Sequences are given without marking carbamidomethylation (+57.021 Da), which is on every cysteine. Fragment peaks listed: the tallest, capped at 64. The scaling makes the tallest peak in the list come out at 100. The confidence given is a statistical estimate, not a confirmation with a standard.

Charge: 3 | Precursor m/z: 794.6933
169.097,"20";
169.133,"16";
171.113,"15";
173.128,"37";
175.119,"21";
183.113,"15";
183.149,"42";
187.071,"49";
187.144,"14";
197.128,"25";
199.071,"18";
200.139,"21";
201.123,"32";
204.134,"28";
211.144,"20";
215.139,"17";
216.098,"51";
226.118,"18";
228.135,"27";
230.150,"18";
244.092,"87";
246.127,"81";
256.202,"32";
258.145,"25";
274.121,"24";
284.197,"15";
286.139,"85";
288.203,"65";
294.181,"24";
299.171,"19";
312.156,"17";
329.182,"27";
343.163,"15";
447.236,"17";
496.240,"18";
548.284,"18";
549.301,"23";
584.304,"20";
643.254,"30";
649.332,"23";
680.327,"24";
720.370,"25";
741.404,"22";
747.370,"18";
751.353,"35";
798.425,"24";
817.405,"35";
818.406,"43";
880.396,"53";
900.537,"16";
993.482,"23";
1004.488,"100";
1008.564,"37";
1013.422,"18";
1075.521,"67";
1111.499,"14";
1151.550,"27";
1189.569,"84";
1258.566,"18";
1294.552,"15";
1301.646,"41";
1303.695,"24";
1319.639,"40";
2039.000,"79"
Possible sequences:
- CLPTVDDDFPAGTLCATTGWGK - 90%
Molecular formula: C103H156N26O35S2
Theoretical neutral mass: 2381.0668 Da
Intensity explained: 18%
Bond coverage: 10 of 21
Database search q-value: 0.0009
Source protein: Chymotrypsinogen B (Ctrb1, Q9CR35)
Protein positions: 140-161
Organism: Mus musculus
Stretches of unproven order: C1-L2, P3-F9, P10-A11, G12-T13, G19-W20, G21-K22
Labelled peaks: 204.13 [y(2)], 447.24 [y(4)], 548.28 [y(5)], 649.33 [y(6)], 720.37 [y(7)], 880.40 [y(8)], 993.48 [y(9)], 1151.55 [y(11)], 1319.64 [y(13)], 274.12 [b(2)], 246.13 [a(2)]

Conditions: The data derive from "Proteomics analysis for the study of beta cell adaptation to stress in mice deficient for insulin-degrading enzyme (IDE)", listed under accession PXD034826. Taxon: Mus musculus. Experimental condition: strain: NOD; material: pancreatic islets. Proteins were subjected to digestion with trypsin. Spectra were acquired on timsTOF. Fragment m/z values are singly charged equivalents where a charge could be assigned, and as recorded otherwise.